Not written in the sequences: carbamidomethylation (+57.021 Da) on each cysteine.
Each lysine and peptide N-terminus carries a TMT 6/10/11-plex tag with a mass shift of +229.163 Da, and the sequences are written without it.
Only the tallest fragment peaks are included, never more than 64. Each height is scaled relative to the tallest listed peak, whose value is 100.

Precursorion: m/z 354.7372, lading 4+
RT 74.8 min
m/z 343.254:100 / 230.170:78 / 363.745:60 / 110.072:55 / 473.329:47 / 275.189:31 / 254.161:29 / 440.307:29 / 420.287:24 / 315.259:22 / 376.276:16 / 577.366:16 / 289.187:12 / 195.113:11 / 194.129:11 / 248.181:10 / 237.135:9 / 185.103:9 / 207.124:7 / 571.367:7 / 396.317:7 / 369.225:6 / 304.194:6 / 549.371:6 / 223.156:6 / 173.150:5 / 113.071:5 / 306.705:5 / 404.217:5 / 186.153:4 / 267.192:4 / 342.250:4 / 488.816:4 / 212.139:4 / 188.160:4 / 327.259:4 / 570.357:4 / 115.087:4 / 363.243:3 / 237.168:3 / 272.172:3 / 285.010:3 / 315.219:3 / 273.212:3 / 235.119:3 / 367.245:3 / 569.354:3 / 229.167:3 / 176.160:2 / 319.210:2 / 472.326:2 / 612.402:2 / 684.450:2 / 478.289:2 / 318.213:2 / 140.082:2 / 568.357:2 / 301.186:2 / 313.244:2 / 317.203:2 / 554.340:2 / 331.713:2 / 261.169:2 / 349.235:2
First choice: LPHIPRPK, 99%
Elemental formula: C61[13C]8H116N16[15N]2O13 | Theoretical neutral mass: 1414.9178 Da | Explained intensity: 72% | Cleavages seen: 7 of 7 | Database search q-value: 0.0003 | Measured neutral mass: 1414.920 Da | Residues whose order the peaks leave open: none
Assignments: y1 at 376.276 | y2 at 473.329 | y2++ at 237.168 | y3++ at 315.219 | y4++ at 363.745 | y5++ at 420.287 | y6++ at 488.816 | b1 at 343.254 | b2 at 440.307 | b3 at 577.366 | b3++ at 289.187 | y3-NH3 at 612.402 | y3-NH3++ at 306.705 | a1 at 315.259 | a3 at 549.371 | int PH-CO at 207.124 | int PH at 235.119 | int PR at 254.161 | int IPR at 367.245 | H immonium at 110.072 | whole tag at 230.170

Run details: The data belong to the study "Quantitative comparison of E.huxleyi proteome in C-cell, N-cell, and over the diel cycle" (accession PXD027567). The material is from Emiliania huxleyi. Proteins were cut into peptides with trypsin. Mass spectrometer Q Exactive HF, fragmentation HCD.